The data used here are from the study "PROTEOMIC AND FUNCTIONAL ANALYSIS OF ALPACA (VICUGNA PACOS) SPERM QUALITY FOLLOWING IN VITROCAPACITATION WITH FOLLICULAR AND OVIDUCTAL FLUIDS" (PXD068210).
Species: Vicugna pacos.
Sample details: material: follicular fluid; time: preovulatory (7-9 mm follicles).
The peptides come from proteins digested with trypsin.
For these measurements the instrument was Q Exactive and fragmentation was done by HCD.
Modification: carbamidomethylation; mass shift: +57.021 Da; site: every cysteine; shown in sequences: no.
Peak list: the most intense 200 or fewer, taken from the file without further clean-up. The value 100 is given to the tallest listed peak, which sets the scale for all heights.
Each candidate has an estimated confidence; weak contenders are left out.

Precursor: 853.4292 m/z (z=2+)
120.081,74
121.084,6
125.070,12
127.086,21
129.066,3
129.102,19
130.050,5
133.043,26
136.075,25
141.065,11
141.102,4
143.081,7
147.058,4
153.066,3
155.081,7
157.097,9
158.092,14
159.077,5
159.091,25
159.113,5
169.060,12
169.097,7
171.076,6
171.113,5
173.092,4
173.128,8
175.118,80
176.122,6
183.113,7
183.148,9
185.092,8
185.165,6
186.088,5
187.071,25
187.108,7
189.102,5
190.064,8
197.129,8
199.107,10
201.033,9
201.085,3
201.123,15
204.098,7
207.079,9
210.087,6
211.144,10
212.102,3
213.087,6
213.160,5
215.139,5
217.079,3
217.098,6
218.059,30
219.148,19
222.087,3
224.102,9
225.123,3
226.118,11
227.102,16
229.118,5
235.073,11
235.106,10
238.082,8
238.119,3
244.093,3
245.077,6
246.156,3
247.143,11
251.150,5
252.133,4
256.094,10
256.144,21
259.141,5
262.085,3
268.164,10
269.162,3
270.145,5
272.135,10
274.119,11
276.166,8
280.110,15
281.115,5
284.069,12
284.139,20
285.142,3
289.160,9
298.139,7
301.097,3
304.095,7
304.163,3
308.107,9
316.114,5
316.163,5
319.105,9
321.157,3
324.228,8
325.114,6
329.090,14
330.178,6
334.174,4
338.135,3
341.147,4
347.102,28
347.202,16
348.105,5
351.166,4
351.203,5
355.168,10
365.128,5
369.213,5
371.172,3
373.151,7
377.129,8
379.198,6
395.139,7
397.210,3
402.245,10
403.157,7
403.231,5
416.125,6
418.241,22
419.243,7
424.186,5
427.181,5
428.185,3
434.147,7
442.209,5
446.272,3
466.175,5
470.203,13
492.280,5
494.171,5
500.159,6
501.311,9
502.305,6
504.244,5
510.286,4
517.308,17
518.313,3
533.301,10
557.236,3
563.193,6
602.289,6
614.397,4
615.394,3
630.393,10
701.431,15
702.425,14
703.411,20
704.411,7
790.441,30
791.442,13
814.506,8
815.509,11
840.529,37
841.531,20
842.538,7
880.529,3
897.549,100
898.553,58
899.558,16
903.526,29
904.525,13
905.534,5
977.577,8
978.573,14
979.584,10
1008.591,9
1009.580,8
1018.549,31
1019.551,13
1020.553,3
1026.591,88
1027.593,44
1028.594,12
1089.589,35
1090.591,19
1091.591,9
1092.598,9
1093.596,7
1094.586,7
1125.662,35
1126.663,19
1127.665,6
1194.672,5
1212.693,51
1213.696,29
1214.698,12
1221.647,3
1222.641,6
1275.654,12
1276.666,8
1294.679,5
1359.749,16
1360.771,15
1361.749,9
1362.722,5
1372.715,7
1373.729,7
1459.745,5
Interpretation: EGCFSVEGPLLVAATR (confidence 99%)
Modified residues: only the fixed ones; Molecular formula: C74H120N20O24S; Theoretical neutral mass: 1704.8505 Da; Intensity explained: 53%; Bonds covered: 13 of 15
Annotated peaks:
175.118: y1
276.166: y2
347.202: y3
418.241: y4
517.308: y5
630.393: y6
840.529: y8
897.549: y9
1026.591: y10
1125.662: y11
1212.693: y12
1359.749: y13
187.071: b2
347.102: b3
494.171: b4
158.092: y1-NH3
259.141: y2-NH3
330.178: y3-NH3
880.529: y9-NH3
1008.591: y10-H2O
1194.672: y12-H2O
169.060: b2-H2O
329.090: b3-H2O
563.193: b5-H2O
159.077: a2
319.105: a3
466.175: a4
127.086: GP-CO internal
143.081: AA internal
155.081: GP internal
159.113: SV-CO internal
169.097: SV-H2O internal
171.113: VA internal
173.092: AT internal
183.148: PL-CO internal
185.165: LV-CO internal
187.108: SV internal
190.064: GC-CO internal
201.123: VE-CO internal
211.144: PL internal
213.160: LV internal
217.098: FS-H2O internal
218.059: GC internal
229.118: VE internal
235.106: FS internal
268.164: GPL internal
280.110: CF-CO internal
308.107: CF internal
316.163: FSV-H2O internal
324.228: PLL internal
334.174: FSV internal
365.128: GCF internal
377.129: CFS-H2O internal
395.139: CFS internal
397.210: EGPL internal
120.081: immonium F
133.043: immonium C(cam)
121.084: immonium F+i
176.122: y1+i
281.115: CF-CO internal+i
348.105: b3+i
419.243: y4+i
518.313: y5+i
841.531: y8+i
842.538: y8+2i
898.553: y9+i
899.558: y9+2i
1027.593: y10+i
1028.594: y10+2i
1126.663: y11+i
1127.665: y11+2i
1213.696: y12+i
1214.698: y12+2i